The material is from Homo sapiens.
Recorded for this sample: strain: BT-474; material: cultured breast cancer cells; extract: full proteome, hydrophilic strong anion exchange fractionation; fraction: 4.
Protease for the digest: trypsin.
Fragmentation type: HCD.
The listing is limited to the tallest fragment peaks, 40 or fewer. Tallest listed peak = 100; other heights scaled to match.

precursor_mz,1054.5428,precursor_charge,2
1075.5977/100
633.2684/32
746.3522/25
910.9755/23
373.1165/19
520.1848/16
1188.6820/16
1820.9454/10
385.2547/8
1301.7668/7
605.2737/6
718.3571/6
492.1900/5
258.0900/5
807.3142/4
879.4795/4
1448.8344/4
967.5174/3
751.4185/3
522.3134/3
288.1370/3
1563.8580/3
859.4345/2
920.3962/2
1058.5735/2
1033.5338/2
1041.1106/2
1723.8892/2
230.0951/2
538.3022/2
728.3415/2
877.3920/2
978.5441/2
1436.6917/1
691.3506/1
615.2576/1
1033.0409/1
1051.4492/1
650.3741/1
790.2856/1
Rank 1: [Carbamyl]-MIPC[Carbamidomethyl]DFLIPVQTQHPIR (secure)
Modified residues: carbamylation on the N-terminus and carbamidomethylation on C4; Theoretical neutral mass: 2107.0707 Da; Intensity explained: 90%; Source protein: Glucose-6-phosphate isomerase (GPI, P06744); Position in protein: 401-417; Organism: Homo sapiens; Measured neutral mass: 2107.071 Da
Marked peaks: 385.25 [y3], 522.31 [y4], 650.37 [y5], 751.42 [y6], 879.48 [y7], 978.54 [y8], 1075.60 [y9], 538.30 [y9^2+], 1188.68 [y10], 1301.77 [y11], 1448.83 [y12], 1563.86 [y13], 1723.89 [y14], 1820.95 [y15], 910.98 [y15^2+], 967.52 [y16^2+], 288.14 [b2], 807.31 [b6], 920.40 [b7], 1058.57 [y9-17], 230.10 [int. PC[Carbamidomethyl]-28], 258.09 [int. PC[Carbamidomethyl]], 373.12 [int. PC[Carbamidomethyl]D], 520.18 [int. PC[Carbamidomethyl]DF], 633.27 [int. PC[Carbamidomethyl]DFL], 691.35 [int. PVQTQH], 746.35 [int. PC[Carbamidomethyl]DFLI]